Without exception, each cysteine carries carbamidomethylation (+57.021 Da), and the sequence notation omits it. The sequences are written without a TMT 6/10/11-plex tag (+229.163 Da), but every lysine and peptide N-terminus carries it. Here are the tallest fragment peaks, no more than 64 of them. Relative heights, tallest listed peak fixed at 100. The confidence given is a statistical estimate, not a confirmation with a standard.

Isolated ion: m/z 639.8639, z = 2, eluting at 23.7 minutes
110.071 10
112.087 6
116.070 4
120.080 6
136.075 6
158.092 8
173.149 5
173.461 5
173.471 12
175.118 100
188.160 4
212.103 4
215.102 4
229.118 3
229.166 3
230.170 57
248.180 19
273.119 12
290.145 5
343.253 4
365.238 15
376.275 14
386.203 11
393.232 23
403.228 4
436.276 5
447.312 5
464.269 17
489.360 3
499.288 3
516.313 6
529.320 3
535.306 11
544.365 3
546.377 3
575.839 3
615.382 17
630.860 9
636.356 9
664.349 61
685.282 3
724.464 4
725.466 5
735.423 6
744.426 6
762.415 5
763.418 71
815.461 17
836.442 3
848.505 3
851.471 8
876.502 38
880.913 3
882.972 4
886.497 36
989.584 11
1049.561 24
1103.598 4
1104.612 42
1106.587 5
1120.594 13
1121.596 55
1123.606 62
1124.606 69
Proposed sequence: YAAEVILDR
Reliability: very strong
Modified residues: only the fixed ones
Formula: C55[13C]4H96N13[15N]O17
Monoisotopic mass: 1277.7182 Da
Mass error: -3.9 ppm
Bonds covered: 8 of 8
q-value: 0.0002
Protein match: Uncharacterized protein (CTHT_0012200, G0S135)
Protein positions: 408-416
Observed mass: 1277.713 Da
Stretches of unproven order: none
Assignments: 175.118 (y_1+), 763.418 (b_5+), 664.349 (b_4+), 230.170 (cleaved tag), 1104.612 (b_8+), 876.502 (b_6+), 886.497 (y_8+), 393.232 (b_1+), 815.461 (y_7+), 464.269 (b_2+), 615.382 (y_5+), 365.238 (a_1+), 273.119 (y_2-NH3+), 386.203 (y_3-NH3+), 535.306 (b_3+), 989.584 (b_7+), 636.356 (a_4+), 630.860 (prec-H2O++), 158.092 (y_1-NH3+), 516.313 (y_4+), 735.423 (a_5+), 136.075 (immonium Y), 744.426 (y_6+), 112.087 (immonium R-NH3), 290.145 (y_2+), 436.276 (a_2+), 403.228 (y_3+), 229.118 (internal EV), 499.288 (y_4-NH3+), 848.505 (a_6+)

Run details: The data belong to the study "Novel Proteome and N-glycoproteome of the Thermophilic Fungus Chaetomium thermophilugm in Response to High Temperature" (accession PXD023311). Sample from Thermochaetoides thermophila. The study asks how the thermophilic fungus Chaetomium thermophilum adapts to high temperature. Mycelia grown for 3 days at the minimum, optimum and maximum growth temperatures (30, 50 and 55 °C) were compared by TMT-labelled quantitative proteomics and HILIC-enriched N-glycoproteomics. The sample: strain: CGMCC 3.17990; material: mycelium; medium: CCM medium; time: 3 days growth; temperature: 30, 50 and 55 °C mixed in one TMT set; fraction: 14. The proteins were cleaved with trypsin. The instrument in this experiment was Q Exactive Plus; ions were fragmented by HCD.